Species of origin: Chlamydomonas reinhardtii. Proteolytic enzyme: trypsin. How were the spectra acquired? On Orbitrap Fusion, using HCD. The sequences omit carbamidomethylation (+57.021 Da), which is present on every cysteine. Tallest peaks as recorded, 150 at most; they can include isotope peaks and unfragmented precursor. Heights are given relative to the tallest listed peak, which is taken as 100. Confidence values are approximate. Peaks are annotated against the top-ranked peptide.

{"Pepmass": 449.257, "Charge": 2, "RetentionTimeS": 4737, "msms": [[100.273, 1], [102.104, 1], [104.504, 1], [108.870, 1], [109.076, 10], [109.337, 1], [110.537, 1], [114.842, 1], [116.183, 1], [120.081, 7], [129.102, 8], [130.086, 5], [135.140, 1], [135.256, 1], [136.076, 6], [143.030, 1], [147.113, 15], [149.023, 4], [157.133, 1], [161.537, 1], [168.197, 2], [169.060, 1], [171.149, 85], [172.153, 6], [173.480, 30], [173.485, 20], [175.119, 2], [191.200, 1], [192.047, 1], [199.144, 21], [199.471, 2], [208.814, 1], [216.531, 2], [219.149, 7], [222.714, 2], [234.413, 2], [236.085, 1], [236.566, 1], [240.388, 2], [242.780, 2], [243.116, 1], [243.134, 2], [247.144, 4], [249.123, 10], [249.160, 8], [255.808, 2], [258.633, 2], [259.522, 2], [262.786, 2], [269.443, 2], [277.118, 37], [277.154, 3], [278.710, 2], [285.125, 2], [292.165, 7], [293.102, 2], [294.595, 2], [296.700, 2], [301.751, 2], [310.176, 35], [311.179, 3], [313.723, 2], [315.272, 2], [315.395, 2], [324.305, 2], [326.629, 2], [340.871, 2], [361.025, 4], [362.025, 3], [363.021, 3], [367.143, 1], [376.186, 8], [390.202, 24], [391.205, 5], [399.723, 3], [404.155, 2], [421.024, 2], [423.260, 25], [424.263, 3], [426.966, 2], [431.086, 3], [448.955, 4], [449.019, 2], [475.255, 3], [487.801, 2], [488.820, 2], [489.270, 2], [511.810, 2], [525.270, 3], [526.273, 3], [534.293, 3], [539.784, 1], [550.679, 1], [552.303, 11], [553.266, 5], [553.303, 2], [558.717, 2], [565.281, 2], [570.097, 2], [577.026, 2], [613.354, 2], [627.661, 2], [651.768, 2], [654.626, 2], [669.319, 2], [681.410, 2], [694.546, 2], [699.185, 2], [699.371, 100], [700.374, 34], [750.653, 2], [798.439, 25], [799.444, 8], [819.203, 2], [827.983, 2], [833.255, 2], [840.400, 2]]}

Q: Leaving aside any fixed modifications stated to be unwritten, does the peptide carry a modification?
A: Modifications to report: none.

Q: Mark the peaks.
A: 147.113 (y1), 310.176 (y2), 423.260 (y3), 552.303 (y4), 699.371 (y5), 798.439 (y6), 399.723 (y6^2), 199.144 (b2), 475.255 (b4), 129.102 (y1-H2O), 130.086 (y1-NH3), 292.165 (y2-H2O), 534.293 (y4-H2O), 171.149 (a2), 219.149 (int(VF-CO)), 243.134 (int(EL)), 247.144 (int(VF)), 249.123 (int(FE-CO)), 249.160 (int(LY-CO)), 277.118 (int(FE)), 277.154 (int(LY)), 376.186 (int(VFE)), 390.202 (int(FEL)), 489.270 (int(VFEL)), 553.266 (int(FELY)), 120.081 (Imm-F), 136.076 (Imm-Y), 172.153 (a2+i), 311.179 (y2+i), 391.205 (int(FEL)+i), 424.263 (y3+i), 553.303 (y4+i), 700.374 (y5+i), 799.444 (y6+i)

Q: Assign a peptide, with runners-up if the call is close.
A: VVFELYK
Estimated probability: 0.99
Next best: none

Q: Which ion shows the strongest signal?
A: What appears at m/z 699.371 is y5, namely the last 5 residues (FELYK), charge 1+.

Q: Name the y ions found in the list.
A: y1, y2, y3, y4, y5 and y6.

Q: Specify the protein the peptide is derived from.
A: peptidylprolyl isomerase (CHLRE_01g047700v5, A8HN48), residues 27 to 33.

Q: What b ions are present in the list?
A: b2 and b4.